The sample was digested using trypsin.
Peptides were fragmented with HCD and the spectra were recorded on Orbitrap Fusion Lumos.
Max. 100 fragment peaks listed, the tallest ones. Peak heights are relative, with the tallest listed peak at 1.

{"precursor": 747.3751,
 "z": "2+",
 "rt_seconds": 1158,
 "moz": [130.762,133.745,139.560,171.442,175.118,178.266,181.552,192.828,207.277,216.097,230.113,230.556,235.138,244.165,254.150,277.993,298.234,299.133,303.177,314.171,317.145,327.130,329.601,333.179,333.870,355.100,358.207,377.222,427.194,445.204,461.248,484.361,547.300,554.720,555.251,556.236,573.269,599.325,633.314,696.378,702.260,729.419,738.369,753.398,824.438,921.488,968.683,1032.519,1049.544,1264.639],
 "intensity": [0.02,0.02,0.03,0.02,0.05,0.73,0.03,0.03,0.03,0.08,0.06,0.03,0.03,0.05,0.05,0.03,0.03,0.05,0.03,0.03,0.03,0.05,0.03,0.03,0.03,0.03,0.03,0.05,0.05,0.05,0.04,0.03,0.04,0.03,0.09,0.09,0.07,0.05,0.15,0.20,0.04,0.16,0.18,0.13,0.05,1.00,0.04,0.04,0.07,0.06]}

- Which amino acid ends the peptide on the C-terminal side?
  Arginine, R.

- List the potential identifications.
  * QTSQQPAGPPAQQR (99%)

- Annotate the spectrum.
  921.488 [y9]; 696.378 [y6]; 738.369 [precursor-H2O++]; 753.398 [y7]; 556.236 [b5-NH3]; 555.251 [b5-H2O]; 216.097 [internal SQ]; 1049.544 [y10]; 230.113 [b2]; 1264.639 [y12]; 599.325 [y5]; 445.204 [b4]; 175.118 [y1]; 299.133 [b3-H2O]; 427.194 [b4-H2O]; 824.438 [y8]; 1032.519 [y10-NH3]; 461.248 [y9++]; 317.145 [b3]; 303.177 [y2]